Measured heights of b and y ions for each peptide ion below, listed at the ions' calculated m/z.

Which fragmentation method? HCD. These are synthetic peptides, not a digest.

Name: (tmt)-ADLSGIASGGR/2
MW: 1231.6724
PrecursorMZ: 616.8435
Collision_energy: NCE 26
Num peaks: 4
416.234 2 b2
616.350 12 b4
617.337 100 y7
817.453 2 y9

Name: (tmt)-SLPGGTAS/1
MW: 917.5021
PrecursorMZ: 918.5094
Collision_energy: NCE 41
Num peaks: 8
177.087 2 y2
317.202 100 b1
430.286 27 b2
489.230 5 y6
527.339 1 b3
584.361 4 b4
641.382 4 b5
742.430 2 b6

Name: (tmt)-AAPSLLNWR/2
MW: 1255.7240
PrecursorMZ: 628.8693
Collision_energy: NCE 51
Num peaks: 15
175.119 67 y1
301.207 100 b1
351.208 7 y5^2
361.198 12 y2
372.244 83 b2
469.297 9 b3
475.241 5 y3
556.329 59 b4
588.325 4 y4
669.413 13 b5
701.409 2 y5
782.497 1 b6
788.441 1 y6
885.494 2 y7
956.531 1 y8

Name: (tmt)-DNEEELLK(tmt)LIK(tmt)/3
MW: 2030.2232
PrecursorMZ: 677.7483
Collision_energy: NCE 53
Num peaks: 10
345.197 76 b1
376.276 71 y1
459.240 42 b2
489.360 35 y2
588.283 56 b3
602.444 24 y3
717.325 69 b4
846.368 100 b5
959.452 35 b6
1072.536 13 b7

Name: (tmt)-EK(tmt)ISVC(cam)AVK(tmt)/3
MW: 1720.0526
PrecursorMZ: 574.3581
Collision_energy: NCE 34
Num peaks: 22
353.710 4 y4^2
358.739 31 b2^2
359.213 13 b1
376.276 68 y1
415.281 46 b3^2
458.797 100 b4^2
475.344 48 y2
508.331 63 b5^2
546.381 39 y3
588.347 74 b6^2
623.865 67 b7^2
673.399 37 b8^2
681.931 31 y8^2
706.412 74 y4
716.471 5 b2
805.480 17 y5
829.555 6 b3
892.512 26 y6
916.587 5 b4
1005.596 7 y7
1015.655 6 b5
1246.723 3 b7

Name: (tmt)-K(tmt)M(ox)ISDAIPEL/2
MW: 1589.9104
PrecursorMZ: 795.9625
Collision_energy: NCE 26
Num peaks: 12
261.145 3 y2
358.197 82 y3
471.281 2 y4
525.307 29 b5^2
560.825 54 b6^2
587.428 2 b1
617.367 100 b7^2
665.894 3 b8^2
730.415 12 b9^2
1049.607 3 b5
1120.644 10 b6
1233.728 30 b7